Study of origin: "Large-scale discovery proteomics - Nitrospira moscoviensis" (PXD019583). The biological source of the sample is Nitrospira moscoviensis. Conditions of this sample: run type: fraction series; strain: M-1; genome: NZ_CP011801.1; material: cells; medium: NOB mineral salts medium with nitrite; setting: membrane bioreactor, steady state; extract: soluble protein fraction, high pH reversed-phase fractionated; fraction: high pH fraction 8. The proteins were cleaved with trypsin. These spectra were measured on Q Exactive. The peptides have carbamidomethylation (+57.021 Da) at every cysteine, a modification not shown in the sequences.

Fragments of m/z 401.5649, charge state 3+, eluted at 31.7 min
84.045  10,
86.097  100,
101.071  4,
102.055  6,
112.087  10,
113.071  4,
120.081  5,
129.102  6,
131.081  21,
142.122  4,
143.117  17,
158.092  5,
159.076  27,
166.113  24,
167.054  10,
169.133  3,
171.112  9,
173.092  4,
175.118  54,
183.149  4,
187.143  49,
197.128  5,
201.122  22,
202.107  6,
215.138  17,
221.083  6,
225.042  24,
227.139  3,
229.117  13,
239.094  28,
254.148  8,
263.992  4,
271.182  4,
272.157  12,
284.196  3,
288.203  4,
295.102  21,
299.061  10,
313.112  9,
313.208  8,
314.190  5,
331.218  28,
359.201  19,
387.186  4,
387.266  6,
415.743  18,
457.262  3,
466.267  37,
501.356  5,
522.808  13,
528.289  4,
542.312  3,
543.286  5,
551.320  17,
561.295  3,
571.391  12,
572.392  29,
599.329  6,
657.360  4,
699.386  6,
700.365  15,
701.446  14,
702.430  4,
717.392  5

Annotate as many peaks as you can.
y1+ +R	175.118
y2+ +R	331.218
y2++	166.113
y6+	717.392
y6++	359.201
y7++ +I	415.743
y8++ +T	466.267
y9++ +L	522.808
y10++ +G	551.320
b2+ +TG	159.076
b3+ +L	272.157
y1-NH3+	158.092
y2-H2O+	313.208
y2-NH3+	314.190
y4-NH3+	528.289
y6-H2O+	699.386
y6-NH3+	700.365
y8-H2O++	457.262
y10-H2O++	542.312
b3-H2O+	254.148
a2+	131.081
internal GL-CO	143.117
internal GL	171.112
internal TA	173.092
internal LT-CO	187.143
internal LT-H2O	197.128
internal LT	215.138
internal TAVD	387.186
immonium L/I	86.097
immonium R-NH3	112.087

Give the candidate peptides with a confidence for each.
TGLTITAVDRR
Match confidence: 99%
Not ruled out: none in contention

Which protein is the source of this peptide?
Dihydrolipoyl dehydrogenase (lpd, A0A0K2GBB3), residues 234 to 244.

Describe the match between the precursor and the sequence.
Calculated m/z: 401.5666; error: -4.2 ppm.

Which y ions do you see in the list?
y1, y2, y6, y7, y8, y9 and y10.